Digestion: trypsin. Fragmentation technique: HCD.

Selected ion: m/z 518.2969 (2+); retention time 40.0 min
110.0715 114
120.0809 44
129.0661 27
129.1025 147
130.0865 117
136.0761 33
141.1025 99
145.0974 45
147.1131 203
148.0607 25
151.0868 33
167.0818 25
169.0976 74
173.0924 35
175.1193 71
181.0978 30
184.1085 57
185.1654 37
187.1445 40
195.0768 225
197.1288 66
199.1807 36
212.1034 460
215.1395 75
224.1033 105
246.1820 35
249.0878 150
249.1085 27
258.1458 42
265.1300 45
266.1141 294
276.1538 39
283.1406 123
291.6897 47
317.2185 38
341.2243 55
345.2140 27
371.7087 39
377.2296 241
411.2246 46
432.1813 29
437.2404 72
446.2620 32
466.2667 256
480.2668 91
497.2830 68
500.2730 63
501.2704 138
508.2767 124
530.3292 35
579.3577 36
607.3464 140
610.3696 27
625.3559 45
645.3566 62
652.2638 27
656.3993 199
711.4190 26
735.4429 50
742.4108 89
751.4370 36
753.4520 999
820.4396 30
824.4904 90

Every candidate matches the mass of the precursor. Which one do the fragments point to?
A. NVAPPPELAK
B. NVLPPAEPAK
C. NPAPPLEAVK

Answer: C (NPAPPLEAVK). Matches among the b and y ions: 2 for A, 2 for B and 10 for C.

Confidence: high, 99%
Labelled peaks:
129.10 y1-H2O
130.09 y1-NH3
141.10 internal-PA-CO
147.11 y1
169.10 internal-PA
184.11 a2
195.08 b2-NH3
212.10 b2
246.18 y2
265.13 b3-H2O
266.11 b3-NH3
283.14 b3
317.22 y3
377.23 y7++
411.22 internal-PLEA
437.24 internal-PPLE
446.26 y4
508.28 internal-PPLEA
607.35 internal-PPLEAV
656.40 y6
735.44 y7-H2O
753.45 y7
824.49 y8